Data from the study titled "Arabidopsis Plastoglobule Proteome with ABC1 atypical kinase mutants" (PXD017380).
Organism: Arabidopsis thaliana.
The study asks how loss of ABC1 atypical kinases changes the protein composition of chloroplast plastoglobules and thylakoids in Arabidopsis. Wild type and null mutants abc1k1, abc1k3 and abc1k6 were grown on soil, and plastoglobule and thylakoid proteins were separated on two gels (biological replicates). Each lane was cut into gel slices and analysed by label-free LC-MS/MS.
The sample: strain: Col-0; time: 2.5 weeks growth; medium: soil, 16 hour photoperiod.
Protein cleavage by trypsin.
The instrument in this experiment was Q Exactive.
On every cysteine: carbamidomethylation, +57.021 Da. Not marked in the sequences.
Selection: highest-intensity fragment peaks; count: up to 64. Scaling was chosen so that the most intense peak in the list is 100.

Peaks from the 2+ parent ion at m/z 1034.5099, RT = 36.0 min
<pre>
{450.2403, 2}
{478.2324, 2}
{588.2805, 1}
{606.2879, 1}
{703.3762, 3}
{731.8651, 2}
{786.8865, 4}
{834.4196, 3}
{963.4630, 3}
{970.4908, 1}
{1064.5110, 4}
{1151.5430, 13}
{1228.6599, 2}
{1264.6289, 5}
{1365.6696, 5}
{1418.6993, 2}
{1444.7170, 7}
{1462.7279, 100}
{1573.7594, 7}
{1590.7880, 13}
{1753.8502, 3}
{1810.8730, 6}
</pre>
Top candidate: SAVGYQPTLSTEMGTLQER (confidence 99%)
Modifications: none
Molecular formula: C87H142N24O32S
Bonds covered: 11 of 18
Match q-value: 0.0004
From protein: ATP synthase subunit beta, chloroplastic (atpB, P19366)
Protein positions: 294-312
Taxon: Arabidopsis thaliana
Neutral mass: 2067.005 Da
Order taken from the database: S1-V3, G14-R19
Annotation: y6+ (703.38), y7+ (834.42), y8+ (963.46), y9+ (1064.51), y10+ (1151.54), y11+ (1264.63), y12+ (1365.67), y13+ (1462.73), y13++ (731.87), y14+ (1590.79), y15+ (1753.85), y16+ (1810.87), b5+ (478.23), b6+ (606.29), y13-H2O+ (1444.72), y14-NH3+ (1573.76), y14-H2O++ (786.89), b6-H2O+ (588.28), a5+ (450.24)